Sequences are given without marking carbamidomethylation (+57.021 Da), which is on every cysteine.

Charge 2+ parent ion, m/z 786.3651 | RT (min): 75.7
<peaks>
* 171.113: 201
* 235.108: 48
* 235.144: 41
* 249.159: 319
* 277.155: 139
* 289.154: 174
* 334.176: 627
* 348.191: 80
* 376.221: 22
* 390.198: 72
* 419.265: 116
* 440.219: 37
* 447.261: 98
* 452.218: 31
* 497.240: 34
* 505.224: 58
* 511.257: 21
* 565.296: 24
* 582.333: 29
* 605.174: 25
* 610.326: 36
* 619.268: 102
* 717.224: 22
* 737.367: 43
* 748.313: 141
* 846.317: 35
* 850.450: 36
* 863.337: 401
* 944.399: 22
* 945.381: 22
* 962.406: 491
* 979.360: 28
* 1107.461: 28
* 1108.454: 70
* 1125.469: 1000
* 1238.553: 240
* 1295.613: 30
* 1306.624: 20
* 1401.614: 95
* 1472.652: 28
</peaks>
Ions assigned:
ion	m/z
y3 +NEK	390.198
y4 +D	505.224
y5 +N	619.268
y6 +E	748.313
y7 +D	863.337
y8 +V	962.406
y9 +Y	1125.469
y10 +I	1238.553
y11 +Y	1401.614
y12 +A	1472.652
b2 +VA	171.113
b3 +Y	334.176
b4 +I	447.261
b5 +Y	610.326
y7-17	846.317
y8-18	944.399
y8-17	945.381
y9-18	1107.461
a4	419.265
a5	582.333
internal-AY	235.108
internal-YI-28	249.159
internal-YI	277.155
internal-AYI	348.191
internal-IYV	376.221
internal-YIY	440.219
internal-AYIY	511.257
Peptide: VAYIYVDENDNEK, 99%
PTMs: none; Elemental formula: C69H102N16O26; Theoretical neutral mass: 1570.7151 Da; Matched intensity: 89%; Bond coverage: 10 of 12; Protein's organism: Aquifex aeolicus; Precursor neutral mass: 1570.716 Da; Stretches of unproven order: N11-K13

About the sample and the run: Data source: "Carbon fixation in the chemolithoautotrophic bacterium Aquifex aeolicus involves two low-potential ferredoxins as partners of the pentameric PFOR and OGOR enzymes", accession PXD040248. Species sampled: Aquifex aeolicus. Sample conditions: strain: VF5; material: cells; medium: SME mineral medium with H2/CO2 and thiosulfate; time: late exponential phase; extract: soluble fraction. Digestion was done with trypsin. Fragmentation was carried out by HCD, with Q Exactive as the instrument.